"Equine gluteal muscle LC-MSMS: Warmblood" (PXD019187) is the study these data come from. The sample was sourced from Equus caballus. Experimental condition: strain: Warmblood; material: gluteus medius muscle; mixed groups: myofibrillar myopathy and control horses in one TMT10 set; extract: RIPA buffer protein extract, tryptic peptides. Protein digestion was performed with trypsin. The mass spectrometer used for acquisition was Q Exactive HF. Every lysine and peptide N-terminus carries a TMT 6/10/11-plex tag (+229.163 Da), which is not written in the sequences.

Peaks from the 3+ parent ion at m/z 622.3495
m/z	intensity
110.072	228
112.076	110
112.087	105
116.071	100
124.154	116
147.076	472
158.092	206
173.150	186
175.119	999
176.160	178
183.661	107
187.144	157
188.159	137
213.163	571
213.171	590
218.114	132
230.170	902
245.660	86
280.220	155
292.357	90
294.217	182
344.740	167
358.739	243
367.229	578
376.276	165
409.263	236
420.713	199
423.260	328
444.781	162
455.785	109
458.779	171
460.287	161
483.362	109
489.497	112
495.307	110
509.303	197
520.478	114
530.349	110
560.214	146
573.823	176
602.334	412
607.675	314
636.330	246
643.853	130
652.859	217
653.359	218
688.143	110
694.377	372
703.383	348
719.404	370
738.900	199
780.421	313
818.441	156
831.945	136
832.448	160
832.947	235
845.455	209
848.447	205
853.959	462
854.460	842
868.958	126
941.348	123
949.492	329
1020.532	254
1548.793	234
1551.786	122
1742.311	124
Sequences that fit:
1. KEEATEGTTATLR, 99%
Monoisotopic mass: 1864.0308 Da
Share of listed intensity explained: 43%
Backbone bonds with an ion: 11 of 12
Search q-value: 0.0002
Labelled peaks:
175.119,y1
230.170,tag ion
602.334,b7++
694.377,b9-H2O++
719.404,y7
703.383,b9++
949.492,y9
423.260,b3++
780.421,b11-H2O++
1020.532,y10
358.739,b2++
653.359,b8++ 13C
652.859,b8++
158.092,y1-NH3
848.447,y8
738.900,b10++
509.303,b5++
294.217,b1++
573.823,b6++
458.779,b4++
460.287,y4
643.853,b8-H2O++
112.087,Imm-R-NH3